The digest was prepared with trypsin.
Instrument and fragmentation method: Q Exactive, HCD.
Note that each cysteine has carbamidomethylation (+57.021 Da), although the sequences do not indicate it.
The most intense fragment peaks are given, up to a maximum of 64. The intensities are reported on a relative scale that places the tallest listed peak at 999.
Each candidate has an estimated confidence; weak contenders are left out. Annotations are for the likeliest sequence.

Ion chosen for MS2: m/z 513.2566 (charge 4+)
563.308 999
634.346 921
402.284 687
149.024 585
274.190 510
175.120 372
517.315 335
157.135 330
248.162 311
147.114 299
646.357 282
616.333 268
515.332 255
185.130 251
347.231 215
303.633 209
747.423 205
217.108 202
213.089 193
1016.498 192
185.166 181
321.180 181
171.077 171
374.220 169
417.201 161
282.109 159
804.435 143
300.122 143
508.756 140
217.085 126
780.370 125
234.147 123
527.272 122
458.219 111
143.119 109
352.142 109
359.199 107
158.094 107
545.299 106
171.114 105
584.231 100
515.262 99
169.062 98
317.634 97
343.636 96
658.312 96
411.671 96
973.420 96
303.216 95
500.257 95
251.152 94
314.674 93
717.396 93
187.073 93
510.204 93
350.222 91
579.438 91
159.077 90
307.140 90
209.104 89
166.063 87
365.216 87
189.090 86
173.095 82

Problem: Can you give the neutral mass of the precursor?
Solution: The neutral mass is 2048.997 Da, from (m/z − 1.00728) × 4.

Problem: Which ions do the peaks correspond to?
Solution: 147.114 (y1), 303.216 (y2), 402.284 (y3), 517.315 (y4), 646.357 (y5), 717.396 (y6), 359.199 (y6²⁺), 804.435 (y7), 1016.498 (y9), 508.756 (y9²⁺), 350.222 (b3), 314.674 (y5-H2O²⁺), 458.219 (b8-H2O²⁺), 658.312 (b12-H2O²⁺), 185.166 (a2), 282.109 (int PDS-H2O), 300.122 (int PDS)

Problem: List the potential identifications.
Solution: VLHAQCHSTPDSAEDVRK
Match confidence: 0.99

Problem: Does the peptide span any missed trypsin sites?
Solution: Yes, 1: after R17.

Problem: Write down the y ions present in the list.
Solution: y1, y2, y3, y4, y5, y6, y7 and y9.

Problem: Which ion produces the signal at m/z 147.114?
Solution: Peak m/z 147.114 -> y1: the last residue (K), charge 1+.